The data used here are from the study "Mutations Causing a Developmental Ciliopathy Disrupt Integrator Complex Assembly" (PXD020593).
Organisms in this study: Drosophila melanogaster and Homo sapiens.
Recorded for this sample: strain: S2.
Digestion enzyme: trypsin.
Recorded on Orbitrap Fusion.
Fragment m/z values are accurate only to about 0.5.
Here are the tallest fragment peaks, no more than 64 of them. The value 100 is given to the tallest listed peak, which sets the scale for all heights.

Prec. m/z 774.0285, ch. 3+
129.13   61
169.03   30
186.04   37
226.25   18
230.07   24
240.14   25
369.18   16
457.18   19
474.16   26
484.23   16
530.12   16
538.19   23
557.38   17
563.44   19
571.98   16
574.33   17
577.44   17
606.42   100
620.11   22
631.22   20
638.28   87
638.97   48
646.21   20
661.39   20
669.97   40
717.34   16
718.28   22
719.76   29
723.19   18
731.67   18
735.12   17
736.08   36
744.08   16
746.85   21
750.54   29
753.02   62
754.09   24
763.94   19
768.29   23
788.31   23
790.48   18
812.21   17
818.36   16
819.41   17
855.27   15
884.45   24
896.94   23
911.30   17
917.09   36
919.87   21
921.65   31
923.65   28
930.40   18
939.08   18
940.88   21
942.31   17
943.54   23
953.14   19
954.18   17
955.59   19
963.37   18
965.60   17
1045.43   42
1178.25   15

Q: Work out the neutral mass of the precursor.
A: Evaluating 3 × (m/z − 1.00728) gives 2319.064 Da.

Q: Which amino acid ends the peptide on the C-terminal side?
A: Lysine, symbol K.

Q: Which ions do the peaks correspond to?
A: 129.13 is y1-18; 169.03 is b2-17; 186.04 is b2; 530.12 is b5; 538.19 is y4; 571.98 is b10^2+; 620.11 is b11^2+; 631.22 is a6; 638.28 is y11^2+; 669.97 is b12^2+; 768.29 is p-18^3+; 788.31 is b7; 965.60 is b17^2+; 1045.43 is b9

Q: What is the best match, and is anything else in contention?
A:
- ANTKDEEEKPPVVETDM[Oxidation]PM[Oxidation]K	99%

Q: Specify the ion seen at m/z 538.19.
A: Ion: y4. m/z: 538.19. Corresponds to the last 4 residues (MPMK), charge 1+.

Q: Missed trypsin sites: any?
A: 1, located after K4.